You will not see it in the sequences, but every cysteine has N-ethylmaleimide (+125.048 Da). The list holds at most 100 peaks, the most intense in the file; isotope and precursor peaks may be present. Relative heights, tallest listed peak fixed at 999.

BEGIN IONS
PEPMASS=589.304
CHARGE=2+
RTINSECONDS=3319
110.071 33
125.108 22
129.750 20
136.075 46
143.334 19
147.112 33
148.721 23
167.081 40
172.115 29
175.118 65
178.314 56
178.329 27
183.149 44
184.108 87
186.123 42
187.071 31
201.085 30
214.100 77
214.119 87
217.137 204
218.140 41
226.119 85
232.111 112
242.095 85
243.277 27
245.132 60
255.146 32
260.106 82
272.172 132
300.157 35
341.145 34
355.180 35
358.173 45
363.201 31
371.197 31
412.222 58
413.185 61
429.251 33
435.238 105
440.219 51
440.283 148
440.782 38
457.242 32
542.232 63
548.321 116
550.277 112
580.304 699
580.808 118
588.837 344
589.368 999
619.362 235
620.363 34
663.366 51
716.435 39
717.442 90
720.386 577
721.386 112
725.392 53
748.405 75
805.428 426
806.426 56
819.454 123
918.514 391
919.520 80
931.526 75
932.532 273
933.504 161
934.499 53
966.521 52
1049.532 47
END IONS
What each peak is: 136.08 -> immonium Y, 175.12 -> y1, 187.07 -> GE internal, 217.14 -> ML-CO internal, 218.14 -> ML-CO internal M+1, 232.11 -> a2, 242.10 -> b2-H2O, 245.13 -> ML internal, 255.15 -> y2-NH3, 260.11 -> b2, 272.17 -> y2, 300.16 -> LGE internal, 355.18 -> b3-H2O, 371.20 -> LGEA internal, 413.19 -> b4-NH3, 435.24 -> y3, 542.23 -> b5-NH3, 548.32 -> y4, 580.30 -> p-H2O^2, 580.81 -> p-H2O^2 M+1, 619.36 -> y5, 620.36 -> y5 M+1, 748.41 -> y6, 805.43 -> y7, 806.43 -> y7 M+1, 918.51 -> y8, 919.52 -> y8 M+1, 1049.53 -> y9
ID: QMLGEALYPR [0.99]
Chemical formula: C52H84N14O15S; Monoisotopic mass: 1176.5961 Da; Intensity explained: 44%; Backbone bonds with an ion: 9 of 9; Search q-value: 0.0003; Observed mass: 1176.593 Da

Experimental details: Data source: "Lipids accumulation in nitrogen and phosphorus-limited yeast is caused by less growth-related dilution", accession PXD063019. The study covers Yarrowia lipolytica and Rhodotorula toruloides. Sample details: strain: IFO0880; material: cells; method: label-free data-dependent acquisition, Orbitrap Fusion Lumos. Digestion enzyme: trypsin. Precursors were fragmented using HCD.